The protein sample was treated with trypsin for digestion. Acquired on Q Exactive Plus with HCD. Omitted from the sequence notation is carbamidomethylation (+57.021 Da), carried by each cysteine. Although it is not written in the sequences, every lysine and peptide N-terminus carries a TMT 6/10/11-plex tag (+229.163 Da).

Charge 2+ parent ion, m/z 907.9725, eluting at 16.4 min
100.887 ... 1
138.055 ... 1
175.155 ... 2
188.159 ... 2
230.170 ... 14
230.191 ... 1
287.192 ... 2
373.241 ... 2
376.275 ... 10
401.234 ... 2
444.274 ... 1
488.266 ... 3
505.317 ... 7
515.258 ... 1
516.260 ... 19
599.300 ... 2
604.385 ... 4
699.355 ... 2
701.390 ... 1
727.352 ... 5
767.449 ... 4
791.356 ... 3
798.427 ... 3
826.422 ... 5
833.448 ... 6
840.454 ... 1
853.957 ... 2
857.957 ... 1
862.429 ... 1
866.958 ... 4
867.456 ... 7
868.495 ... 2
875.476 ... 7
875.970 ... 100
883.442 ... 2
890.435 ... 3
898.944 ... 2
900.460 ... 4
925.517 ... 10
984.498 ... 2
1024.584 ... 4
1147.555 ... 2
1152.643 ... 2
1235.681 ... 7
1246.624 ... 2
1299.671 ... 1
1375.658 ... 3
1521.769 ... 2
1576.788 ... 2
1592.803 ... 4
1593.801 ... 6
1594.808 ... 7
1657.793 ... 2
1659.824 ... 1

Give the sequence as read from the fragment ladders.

With m/z 907.9725 and charge 2+, the precursor has a neutral mass of 1813.930 Da.

y ladder from the C-terminus, baseline water + proton = 19.018:
y1 376.275: +357.257 = K(+229.16)
y2 505.317: +129.042 = E
y3 604.385: +99.068 = V
y4 767.449: +163.064 = Y
y5 868.495: +101.046 = T
y6 925.517: +57.022 = G
y7 1024.584: +99.067 = V
y8 1152.643: +128.059 = Q
y9 1299.671: +147.028 = M(+15.99)
From the end of the y ladder to the whole peptide (MH+): 515.27 = an unresolved gap

b ions, from the N-terminus, starting at a proton (1.007):
b1 287.192: +286.185 = G with the terminal +229.16
b2 401.234: +114.042 = N
b3 516.260: +115.026 = D
b5 791.356: +275.096 = a mass that would fit M(+15.99) + Q

The matched peptide reads GNDM[Oxidation]QVGTYVEK and has a calculated mass of 1813.929 Da.

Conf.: 99%
Labelled peaks: whole tag at 230.170 | b1 at 287.192 | a2 at 373.241 | y1 at 376.275 | b2 at 401.234 | a3 at 488.266 | y2 at 505.317 | b3 at 516.260 | b4-64 at 599.300 | y3 at 604.385 | b5-64 at 727.352 | y4 at 767.449 | b5 at 791.356 | b6-64 at 826.422 | y5 at 868.495 | parent-64^2 at 875.970 | b7-64 at 883.442 | y6 at 925.517 | b8-64 at 984.498 | y7 at 1024.584 | b9-64 at 1147.555 | y8 at 1152.643 | y9-64 at 1235.681 | b10-64 at 1246.624 | y9 at 1299.671 | b11-64 at 1375.658